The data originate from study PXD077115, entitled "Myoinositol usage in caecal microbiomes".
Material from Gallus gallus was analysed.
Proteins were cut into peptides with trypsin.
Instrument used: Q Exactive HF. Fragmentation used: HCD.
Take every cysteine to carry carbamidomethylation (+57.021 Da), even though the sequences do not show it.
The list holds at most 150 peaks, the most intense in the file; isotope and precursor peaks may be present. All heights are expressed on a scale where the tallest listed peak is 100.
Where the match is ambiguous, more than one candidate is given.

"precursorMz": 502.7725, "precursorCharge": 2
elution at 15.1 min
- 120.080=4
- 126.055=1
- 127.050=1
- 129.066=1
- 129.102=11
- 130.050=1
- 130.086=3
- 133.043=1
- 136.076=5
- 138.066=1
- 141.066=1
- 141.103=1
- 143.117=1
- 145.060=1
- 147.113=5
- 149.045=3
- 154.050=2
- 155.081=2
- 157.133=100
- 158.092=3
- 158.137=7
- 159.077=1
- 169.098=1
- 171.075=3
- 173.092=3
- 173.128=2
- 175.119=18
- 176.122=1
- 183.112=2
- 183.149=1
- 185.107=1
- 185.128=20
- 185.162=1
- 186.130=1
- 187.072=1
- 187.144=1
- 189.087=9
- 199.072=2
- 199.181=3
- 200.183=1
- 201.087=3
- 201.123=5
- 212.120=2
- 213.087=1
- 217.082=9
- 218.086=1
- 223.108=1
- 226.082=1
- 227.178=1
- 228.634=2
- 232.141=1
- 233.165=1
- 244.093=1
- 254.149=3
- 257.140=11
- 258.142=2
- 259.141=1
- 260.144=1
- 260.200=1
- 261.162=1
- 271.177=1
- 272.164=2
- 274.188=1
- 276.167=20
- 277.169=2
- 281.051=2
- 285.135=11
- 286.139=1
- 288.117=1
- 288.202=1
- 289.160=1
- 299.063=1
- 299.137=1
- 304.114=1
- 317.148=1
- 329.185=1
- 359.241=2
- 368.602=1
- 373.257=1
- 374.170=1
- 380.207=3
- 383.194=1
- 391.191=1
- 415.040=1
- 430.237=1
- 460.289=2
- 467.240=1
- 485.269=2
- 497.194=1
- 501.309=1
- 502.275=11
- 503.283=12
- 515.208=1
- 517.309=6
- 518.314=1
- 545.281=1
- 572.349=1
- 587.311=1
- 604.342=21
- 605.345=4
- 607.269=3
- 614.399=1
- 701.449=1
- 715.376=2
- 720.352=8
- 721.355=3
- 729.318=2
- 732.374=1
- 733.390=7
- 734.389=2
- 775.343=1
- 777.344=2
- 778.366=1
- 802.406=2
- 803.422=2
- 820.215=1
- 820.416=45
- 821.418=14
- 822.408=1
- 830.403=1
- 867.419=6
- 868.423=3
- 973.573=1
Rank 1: AISESGTAIR
Est. probability: 0.99
Modifications: none; Formula: C41H73N13O16; Error: +0.6 ppm; Bond coverage: 8 of 9; Measured neutral mass: 1003.530 Da; Residues whose order the peaks leave open: A1-I2
Fragment matches: 127.050 int SG-H2O; 141.066 int GT-H2O; 145.060 int SG; 155.081 int TA-H2O; 157.133 a(2)+; 158.092 y(1)-NH3+; 158.137 a(2)+ M+1; 159.077 int GT; 173.092 int TA; 173.128 int IS-CO; 175.119 y(1)+; 176.122 y(1)+ M+1; 183.112 int IS-H2O; 185.128 b(2)+; 186.130 b(2)+ M+1; 189.087 int SE-CO; 199.072 int SE-H2O; 201.123 int IS; 217.082 int SE; 218.086 int SE M+1; 254.149 b(3)-H2O+; 271.177 y(2)-NH3+; 272.164 b(3)+; 288.202 y(2)+; 304.114 int SES; 317.148 int SGTA; 359.241 y(3)+; 383.194 b(4)-H2O+; 460.289 y(4)+; 517.309 y(5)+; 518.314 y(5)+ M+1; 587.311 y(6)-NH3+; 604.342 y(6)+; 605.345 y(6)+ M+1; 715.376 y(7)-H2O+; 733.390 y(7)+; 734.389 y(7)+ M+1; 802.406 y(8)-H2O+; 820.416 y(8)+; 821.418 y(8)+ M+1
Apparently also in the isolation window: HFLSEDTR, 2+, precursor 502.74. Ions: 276.167 y(2)+; 285.135 b(2)+; 391.191 y(3)+; 607.269 y(5)+; 720.352 y(6)+; 729.318 b(6)+; 867.419 y(7)+